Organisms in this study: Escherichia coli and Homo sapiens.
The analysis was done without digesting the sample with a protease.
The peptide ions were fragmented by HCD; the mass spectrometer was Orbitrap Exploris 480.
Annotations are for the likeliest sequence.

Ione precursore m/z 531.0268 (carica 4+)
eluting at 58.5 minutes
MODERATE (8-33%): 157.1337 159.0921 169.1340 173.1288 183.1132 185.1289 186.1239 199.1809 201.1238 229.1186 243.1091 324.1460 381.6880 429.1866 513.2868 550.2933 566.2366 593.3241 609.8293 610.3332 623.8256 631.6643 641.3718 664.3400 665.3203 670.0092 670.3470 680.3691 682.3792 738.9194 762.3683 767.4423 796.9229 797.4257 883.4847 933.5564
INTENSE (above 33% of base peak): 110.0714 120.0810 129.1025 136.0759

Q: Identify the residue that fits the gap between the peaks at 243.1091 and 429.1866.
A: The gap is 186.0775, which matches tryptophan (W), residue mass 186.0793.

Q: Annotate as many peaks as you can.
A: 243.1091 = y2, 429.1866 = y3, 665.3203 = y5, 762.3683 = y6, 381.6880 = y6++, 796.9229 = y13++, 593.3241 = y15+++, 631.6643 = y16+++, 670.0092 = y17+++, 229.1186 = b2, 550.2933 = b10++, 623.8256 = b11++, 680.3691 = b12++, 201.1238 = a2, 186.1239 = internal-GK, 324.1460 = internal-HW, 110.0714 = immonium H, 120.0810 = immonium F, 159.0921 = immonium W, 670.3470 = y17+++ isotope, 797.4257 = y13++ isotope

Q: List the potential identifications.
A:
- LDDGKVSRVEFLPVHWHS, probability 0.99

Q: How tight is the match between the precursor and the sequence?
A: The calculated m/z comes out at 531.0274, for an error of -1.0 ppm.

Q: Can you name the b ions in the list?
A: b2, b10, b11 and b12.

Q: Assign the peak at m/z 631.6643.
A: Identity of m/z 631.6643: y16+++ - the last 16 residues (DGKVSRVEFLPVHWHS), charge 3+.